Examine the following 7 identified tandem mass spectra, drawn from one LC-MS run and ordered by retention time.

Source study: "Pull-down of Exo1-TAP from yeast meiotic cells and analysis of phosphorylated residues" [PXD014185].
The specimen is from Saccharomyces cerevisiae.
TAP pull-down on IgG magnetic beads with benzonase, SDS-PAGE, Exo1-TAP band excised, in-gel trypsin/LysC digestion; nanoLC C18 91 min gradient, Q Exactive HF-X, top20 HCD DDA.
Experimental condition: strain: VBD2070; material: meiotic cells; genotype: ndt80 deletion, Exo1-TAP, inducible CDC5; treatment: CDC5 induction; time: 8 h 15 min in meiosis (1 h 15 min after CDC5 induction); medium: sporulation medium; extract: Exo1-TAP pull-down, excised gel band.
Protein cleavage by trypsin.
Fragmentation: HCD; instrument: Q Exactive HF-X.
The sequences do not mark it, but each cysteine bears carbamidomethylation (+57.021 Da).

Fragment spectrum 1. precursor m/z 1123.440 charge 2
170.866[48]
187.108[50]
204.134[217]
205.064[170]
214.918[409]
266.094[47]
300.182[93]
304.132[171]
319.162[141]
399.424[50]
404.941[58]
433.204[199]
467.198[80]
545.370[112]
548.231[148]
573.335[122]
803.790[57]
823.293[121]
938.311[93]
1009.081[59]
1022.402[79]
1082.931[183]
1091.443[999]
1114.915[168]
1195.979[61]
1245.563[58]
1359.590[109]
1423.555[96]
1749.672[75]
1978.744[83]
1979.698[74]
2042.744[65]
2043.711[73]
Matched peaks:
  187.108 y(2)-NH3
  204.134 y(2)
  205.064 b(2)
  304.132 b(3)
  319.162 y(3)
  433.204 y(4)
  467.198 b(4)
  548.231 y(5)
  823.293 y(7)
  938.311 y(8)
  1091.443 precursor-CH4SO++
  1359.590 b(12)-CH4SO
  1749.672 b(15)-CH4SO
  1978.744 b(17)-CH4SO
  2042.744 b(17)
ID: GM[Oxidation]VYVNQNRDDDCDDNDGK (prob. 0.99)
Elemental formula: C86H132N28O39S2

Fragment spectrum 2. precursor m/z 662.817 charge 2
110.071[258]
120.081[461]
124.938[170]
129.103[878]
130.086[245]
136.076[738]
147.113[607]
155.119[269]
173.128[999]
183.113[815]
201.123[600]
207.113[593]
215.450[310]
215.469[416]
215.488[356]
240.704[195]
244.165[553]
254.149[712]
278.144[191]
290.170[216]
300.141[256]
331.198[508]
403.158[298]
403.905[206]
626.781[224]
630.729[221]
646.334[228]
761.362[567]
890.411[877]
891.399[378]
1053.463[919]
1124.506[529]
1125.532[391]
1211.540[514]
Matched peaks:
  129.103 y(1)-H2O
  130.086 y(1)-NH3
  136.076 imm Y
  147.113 y(1)
  173.128 a(2)
  183.113 b(2)-H2O
  201.123 b(2)
  244.165 y(2)
  254.149 b(3)-H2O
  331.198 y(3)
  646.334 y(6)
  761.362 y(7)
  890.411 y(8)
  1053.463 y(9)
  1124.506 y(10)
  1211.540 y(11)
ID: LSAYEDDSLSPK (prob. 0.99)
Elemental formula: C57H89N13O23

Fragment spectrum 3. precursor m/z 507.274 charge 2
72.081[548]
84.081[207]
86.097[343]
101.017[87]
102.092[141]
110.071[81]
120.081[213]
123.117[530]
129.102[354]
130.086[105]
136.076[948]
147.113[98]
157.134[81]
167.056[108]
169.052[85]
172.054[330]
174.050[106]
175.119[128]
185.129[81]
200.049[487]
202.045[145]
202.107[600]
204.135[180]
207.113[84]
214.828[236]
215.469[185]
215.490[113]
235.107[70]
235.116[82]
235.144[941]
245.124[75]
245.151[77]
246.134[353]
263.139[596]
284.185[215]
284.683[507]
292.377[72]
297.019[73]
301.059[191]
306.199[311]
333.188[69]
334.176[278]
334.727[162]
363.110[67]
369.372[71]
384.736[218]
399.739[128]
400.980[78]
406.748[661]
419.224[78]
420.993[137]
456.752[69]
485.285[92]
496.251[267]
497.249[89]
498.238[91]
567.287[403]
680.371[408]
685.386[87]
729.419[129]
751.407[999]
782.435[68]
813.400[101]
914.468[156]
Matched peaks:
  72.081 imm V
  86.097 imm L/I
  136.076 imm Y
  157.134 int. AL-CO
  175.119 y(1)
  185.129 int. AL
  207.113 int. YA-CO
  235.107 int. YA
  235.144 a(2)
  263.139 b(2)
  333.188 y(3)
  334.176 b(3)
  496.251 y(4)
  567.287 y(5)
  680.371 y(6)
  751.407 y(7)
  914.468 y(8)
ID: VYALAYASR (prob. 0.99)
Elemental formula: C47H72N12O13

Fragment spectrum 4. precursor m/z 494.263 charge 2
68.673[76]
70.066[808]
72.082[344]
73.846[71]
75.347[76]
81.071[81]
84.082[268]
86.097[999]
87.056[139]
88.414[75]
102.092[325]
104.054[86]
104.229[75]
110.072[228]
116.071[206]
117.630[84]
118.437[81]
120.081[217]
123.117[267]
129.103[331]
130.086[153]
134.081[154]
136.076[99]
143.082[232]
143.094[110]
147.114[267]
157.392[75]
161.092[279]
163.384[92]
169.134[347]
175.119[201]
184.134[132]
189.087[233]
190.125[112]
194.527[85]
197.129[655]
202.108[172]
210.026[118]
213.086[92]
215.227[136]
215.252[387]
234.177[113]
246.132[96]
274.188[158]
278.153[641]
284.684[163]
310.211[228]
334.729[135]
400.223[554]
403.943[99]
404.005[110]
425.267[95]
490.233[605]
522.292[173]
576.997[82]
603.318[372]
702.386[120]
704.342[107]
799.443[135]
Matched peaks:
  70.066 imm P
  72.082 imm V
  84.082 imm K-NH3
  86.097 imm L/I
  104.054 imm M
  129.103 y(1)-H2O
  130.086 y(1)-NH3
  147.114 y(1)
  161.092 a(2)
  169.134 int. PV-CO
  189.087 b(2)
  197.129 int. PV
  213.086 int. PD
  278.153 y(2)
  310.211 int. PVI
  400.223 y(7)++
  490.233 y(4)
  522.292 int. PVIPD
  603.318 y(5)
  702.386 y(6)
  799.443 y(7)
ID: STPVIPDMK (prob. 0.99)
Elemental formula: C43H74N10O14S

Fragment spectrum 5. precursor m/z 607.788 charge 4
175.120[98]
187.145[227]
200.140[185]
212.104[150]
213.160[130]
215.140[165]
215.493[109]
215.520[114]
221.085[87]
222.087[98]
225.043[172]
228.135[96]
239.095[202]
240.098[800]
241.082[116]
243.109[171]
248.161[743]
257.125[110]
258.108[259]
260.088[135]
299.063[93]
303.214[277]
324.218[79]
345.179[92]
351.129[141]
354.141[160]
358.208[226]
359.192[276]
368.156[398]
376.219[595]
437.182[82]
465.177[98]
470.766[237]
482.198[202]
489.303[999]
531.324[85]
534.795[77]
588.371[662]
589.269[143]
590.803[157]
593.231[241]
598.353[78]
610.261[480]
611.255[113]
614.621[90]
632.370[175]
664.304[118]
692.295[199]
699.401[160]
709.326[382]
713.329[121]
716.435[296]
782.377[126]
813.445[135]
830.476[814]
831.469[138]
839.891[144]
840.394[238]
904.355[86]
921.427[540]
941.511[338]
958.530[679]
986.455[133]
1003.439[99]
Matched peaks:
  175.120 y(1)
  187.145 a(2)
  215.140 b(2)
  303.214 y(2)
  531.324 y(4)
  614.621 y(15)+++
  632.370 y(5)
  782.377 y(13)++
  839.891 y(14)++
  840.394 y(14)++ 13C
  921.427 y(15)++
ID: LTSDGIYDDEDKDSEITIDKR (prob. 0.90)
Elemental formula: C101H162N26O43

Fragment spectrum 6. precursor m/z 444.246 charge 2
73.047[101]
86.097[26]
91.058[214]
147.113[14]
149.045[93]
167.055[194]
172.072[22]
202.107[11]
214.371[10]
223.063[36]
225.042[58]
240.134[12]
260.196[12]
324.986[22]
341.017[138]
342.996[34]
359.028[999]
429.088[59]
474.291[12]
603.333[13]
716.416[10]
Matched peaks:
  86.097 imm L/I
  147.113 y(1)
  172.072 b(2)
  260.196 y(2)
  474.291 y(4)
  603.333 y(5)
  716.416 y(6)
ID: GNLEDVLK (prob. 0.90)
Elemental formula: C38H66N10O14

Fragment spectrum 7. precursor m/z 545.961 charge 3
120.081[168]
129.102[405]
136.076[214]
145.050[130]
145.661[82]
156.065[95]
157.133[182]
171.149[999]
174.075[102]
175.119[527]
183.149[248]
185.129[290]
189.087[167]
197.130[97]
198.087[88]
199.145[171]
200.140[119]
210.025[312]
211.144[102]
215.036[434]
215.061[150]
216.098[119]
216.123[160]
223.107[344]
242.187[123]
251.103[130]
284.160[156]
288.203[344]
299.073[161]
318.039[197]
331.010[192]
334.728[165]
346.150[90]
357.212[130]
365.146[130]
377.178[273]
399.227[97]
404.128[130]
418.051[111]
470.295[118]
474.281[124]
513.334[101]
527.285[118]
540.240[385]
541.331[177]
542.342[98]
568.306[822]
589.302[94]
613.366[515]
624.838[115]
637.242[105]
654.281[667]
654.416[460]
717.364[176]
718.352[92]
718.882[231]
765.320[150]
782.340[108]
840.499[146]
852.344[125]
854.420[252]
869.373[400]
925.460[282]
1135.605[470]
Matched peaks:
  136.076 imm Y
  157.133 a(2)
  175.119 y(1)
  185.129 b(2)
  357.212 int. LKD
  365.146 int. NYS
  377.178 y(3)
  470.295 int. LKDI
  513.334 a(5)
  540.240 y(4)
  541.331 b(5)
  654.281 y(5)
  654.416 b(6)
  717.364 y(12)-H2O++
  765.320 y(6)-NH3
  782.340 y(6)
  852.344 y(7)-NH3
  869.373 y(7)
ID: LALKDIISQNYSDR (prob. 0.99)
Elemental formula: C71H118N20O24